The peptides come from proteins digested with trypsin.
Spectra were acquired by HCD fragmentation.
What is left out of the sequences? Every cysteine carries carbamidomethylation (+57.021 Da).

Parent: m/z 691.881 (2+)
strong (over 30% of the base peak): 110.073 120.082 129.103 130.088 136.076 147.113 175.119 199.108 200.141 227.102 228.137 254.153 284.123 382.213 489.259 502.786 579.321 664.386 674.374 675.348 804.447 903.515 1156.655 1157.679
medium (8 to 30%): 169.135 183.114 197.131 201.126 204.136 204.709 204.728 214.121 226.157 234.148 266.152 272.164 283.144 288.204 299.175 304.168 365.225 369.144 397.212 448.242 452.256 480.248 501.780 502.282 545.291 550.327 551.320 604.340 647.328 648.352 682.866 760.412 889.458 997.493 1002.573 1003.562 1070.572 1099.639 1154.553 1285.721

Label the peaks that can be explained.
147.11 is y1 +K, 448.24 is y4 +TAE, 604.34 is y6 +GV, 804.45 is y8 +IS, 903.52 is y9 +V, 452.26 is y9 2+, 1002.57 is y10 +V, 1099.64 is y11 +P, 550.33 is y11 2+, 1156.66 is y12 +G, 1285.72 is y13 +E, 227.10 is b2 +PE, 284.12 is b3 +G, 480.25 is b5 +PV, 579.32 is b6 +V, 129.10 is y1-H2O, 130.09 is y1-NH3, 674.37 is b7-H2O, 199.11 is a2, 551.32 is a6, 682.87 is precursor-H2O 2+, 169.14 is internal-PV-CO, 183.11 is internal-IS-H2O, 197.13 is internal-PV, 201.13 is internal-IS, 254.15 is internal-GPV

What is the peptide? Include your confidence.
PEGPVVISGVTAEK (almost certain)

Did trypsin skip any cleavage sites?
None present.

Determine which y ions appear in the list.
y1, y4, y6, y8, y9, y10, y11, y12 and y13.

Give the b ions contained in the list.
b2, b3, b5 and b6.